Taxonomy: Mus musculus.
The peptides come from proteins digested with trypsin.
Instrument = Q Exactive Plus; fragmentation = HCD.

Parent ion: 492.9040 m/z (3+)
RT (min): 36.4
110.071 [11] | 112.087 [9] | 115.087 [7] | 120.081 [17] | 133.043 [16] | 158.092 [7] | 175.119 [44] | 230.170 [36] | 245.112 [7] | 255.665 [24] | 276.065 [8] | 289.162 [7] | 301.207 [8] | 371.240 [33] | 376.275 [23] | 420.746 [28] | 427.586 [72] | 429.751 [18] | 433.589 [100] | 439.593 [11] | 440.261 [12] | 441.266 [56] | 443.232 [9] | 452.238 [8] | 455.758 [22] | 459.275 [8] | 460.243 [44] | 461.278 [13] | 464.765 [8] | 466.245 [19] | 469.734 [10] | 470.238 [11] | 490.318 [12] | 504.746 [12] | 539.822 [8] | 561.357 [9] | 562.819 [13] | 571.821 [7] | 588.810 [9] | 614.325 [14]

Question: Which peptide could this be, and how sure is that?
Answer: {"(+229.16)-AAS(+79.97)PFRS(+79.97)PVR": 0.99}

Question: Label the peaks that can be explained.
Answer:
175.119 → y1
371.240 → y3
469.734 → y7^2
301.207 → b1
470.238 → b6^2
158.092 → y1-NH3
440.261 → y4-H3PO4
420.746 → y7-H3PO4^2
441.266 → b3-H3PO4
504.746 → b7-H3PO4^2
460.243 → prec-H3PO4^3
112.087 → imm R-NH3
120.081 → imm F
230.170 → intact tag